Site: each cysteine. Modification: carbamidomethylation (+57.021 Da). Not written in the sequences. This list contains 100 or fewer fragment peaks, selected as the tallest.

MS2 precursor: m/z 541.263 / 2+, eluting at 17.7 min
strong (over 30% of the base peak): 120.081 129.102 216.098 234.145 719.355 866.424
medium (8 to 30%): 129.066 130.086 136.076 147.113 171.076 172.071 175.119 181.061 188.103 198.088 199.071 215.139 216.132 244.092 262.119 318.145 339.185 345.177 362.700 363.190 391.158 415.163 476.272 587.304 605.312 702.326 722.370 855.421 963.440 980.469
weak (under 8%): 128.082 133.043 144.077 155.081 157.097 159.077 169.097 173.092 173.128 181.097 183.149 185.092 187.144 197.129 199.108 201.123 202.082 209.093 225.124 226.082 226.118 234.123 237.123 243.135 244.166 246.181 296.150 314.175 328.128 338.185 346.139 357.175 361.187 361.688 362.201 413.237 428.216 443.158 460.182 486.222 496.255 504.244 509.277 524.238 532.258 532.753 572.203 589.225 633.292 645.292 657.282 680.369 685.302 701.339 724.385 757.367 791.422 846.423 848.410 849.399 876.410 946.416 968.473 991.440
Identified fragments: 147.113 y1, 234.145 y2, 363.190 y3, 476.272 y4, 605.312 y5, 719.355 y6, 866.424 y7, 980.469 y8, 216.098 b2, 129.102 y1-H2O, 130.086 y1-NH3, 216.132 y2-H2O, 345.177 y3-H2O, 587.304 y5-H2O, 701.339 y6-H2O, 702.326 y6-NH3, 848.410 y7-H2O, 849.399 y7-NH3, 963.440 y8-NH3, 198.088 b2-H2O, 199.071 b2-NH3, 346.139 b3-NH3, 460.182 b4-NH3, 589.225 b5-NH3, 188.103 a2, 532.258 parent-H2O++, 532.753 parent-NH3++, 215.139 EL-CO internal, 225.124 EL-H2O internal, 226.082 NE-H2O internal, 234.123 NF-CO internal, 243.135 EL internal, 244.092 NE internal, 262.119 NF internal, 357.175 NEL internal, 391.158 FNE internal, 486.222 NELE internal, 504.244 FNEL internal, 120.081 Imm-F
What it could be:
#1 TNFNELESK	confident
Explained intensity: 67% | Bond coverage: 8 of 8 | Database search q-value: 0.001 | Source protein: ADP-ribosylation factor GTPase-activating protein 3 (ARFGAP3, A0A2B4SLF9) | Position in protein: 233-241 | Organism: Stylophora pistillata | Precursor neutral mass: 1080.511 Da

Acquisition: Organism: Stylophora pistillata. Recorded for this sample: material: whole body tissue; treatment: seawater pCO2 ~940 ppm; time: 62 days; medium: seawater at 28 C; method: Q Exactive HF, label-free. Peptides were generated by digestion with trypsin. Spectra were acquired by HCD fragmentation.